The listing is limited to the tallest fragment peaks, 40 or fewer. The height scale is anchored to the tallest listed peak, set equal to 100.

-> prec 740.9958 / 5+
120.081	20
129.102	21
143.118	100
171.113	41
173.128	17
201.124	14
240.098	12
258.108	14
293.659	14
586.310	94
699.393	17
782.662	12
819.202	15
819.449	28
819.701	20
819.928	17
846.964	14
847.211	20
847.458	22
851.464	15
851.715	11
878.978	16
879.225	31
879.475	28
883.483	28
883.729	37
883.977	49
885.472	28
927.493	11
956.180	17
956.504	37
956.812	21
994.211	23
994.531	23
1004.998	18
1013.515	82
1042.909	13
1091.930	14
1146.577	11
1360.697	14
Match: AVEQFFISMDKLRPQALEEIDKVQWLPAWGR (confidence 0.90)
PTMs: none; Molecular formula: C171H262N44O46S; Precursor mass error: +5.1 ppm; Cleavages seen: 6 of 30; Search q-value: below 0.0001; Source protein: Isoleucine--tRNA ligase (ileS, B2UM84); Position in protein: 414-444; Organism: Akkermansia muciniphila; Measured neutral mass: 3699.943 Da; Residues the ladder does not order: A1-V2, E3-I7, S8-M9, D10-Q24, P27-R31
Interpreted peaks: 143.12 [a2]; 586.31 [y5]; 171.11 [b2]; 883.48 [y22^3]; 885.47 [y7]; 120.08 [imm(F)]; 956.18 [y24^3]; 173.13 [internal IS-CO]; 699.39 [y6]; 258.11 [internal EQ]; 201.12 [internal IS]; 293.66 [y5^2]; 240.10 [internal EQ-H2O]

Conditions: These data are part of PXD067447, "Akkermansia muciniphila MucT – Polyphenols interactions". Derived from Akkermansia muciniphila ATCC BAA-835. The sample: strain: MucT (ATCC BAA-835); material: cells; medium: basal medium; treatment: vehicle control; time: 21 h. Protease used: trypsin. Tandem mass spectra were obtained on Orbitrap Exploris 480 by means of HCD fragmentation.